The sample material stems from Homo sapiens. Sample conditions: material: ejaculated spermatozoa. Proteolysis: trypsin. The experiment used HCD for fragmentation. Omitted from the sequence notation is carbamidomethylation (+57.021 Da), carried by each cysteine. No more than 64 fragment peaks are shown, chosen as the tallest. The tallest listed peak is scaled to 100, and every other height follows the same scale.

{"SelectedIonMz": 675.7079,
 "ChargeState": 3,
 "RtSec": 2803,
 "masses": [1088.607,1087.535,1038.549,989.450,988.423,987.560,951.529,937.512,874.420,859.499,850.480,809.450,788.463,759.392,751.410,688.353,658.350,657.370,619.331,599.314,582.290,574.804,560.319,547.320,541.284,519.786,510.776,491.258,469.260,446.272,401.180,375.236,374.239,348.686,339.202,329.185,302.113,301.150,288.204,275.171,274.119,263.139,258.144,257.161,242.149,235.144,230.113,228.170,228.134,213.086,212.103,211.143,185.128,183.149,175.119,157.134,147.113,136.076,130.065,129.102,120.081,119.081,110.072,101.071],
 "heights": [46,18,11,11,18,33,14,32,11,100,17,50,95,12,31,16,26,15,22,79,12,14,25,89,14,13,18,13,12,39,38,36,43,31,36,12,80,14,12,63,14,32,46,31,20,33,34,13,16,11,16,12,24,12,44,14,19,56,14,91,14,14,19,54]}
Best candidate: KVGN(+0.98)QAPLQTQALQTASLR
Conf.: favoured
Other contenders: KVGNQ(+0.98)APLQTQALQTASLR (outside chance)
Taxon: Homo sapiens | Observed mass: 2024.102 Da
Assignments under the best match:
y8: 859.499
y7: 788.463
y5: 547.320
b6: 599.314
immonium Q: 101.071
b8: 809.450
y10: 1088.607
y1: 175.119
y4: 446.272
int. PLQ: 339.202
y3: 375.236
int. QT: 230.113
y9: 987.560
b9: 937.512
b7 2+: 348.686
y6-NH3: 658.350
int. AL: 185.128
b12 2+: 619.331
int. LQ: 242.149
b10-H2O 2+: 510.776
int. QT-H2O: 212.103
y6-H2O: 657.370
int. AL-CO: 157.134
b11-H2O 2+: 574.804
int. TQA: 301.150
b2: 228.170
b10 2+: 519.786
y2: 288.204
b2-NH3: 211.143
b6-NH3: 582.290
y6-H2O 2+: 329.185
b9 2+: 469.260
b10: 1038.549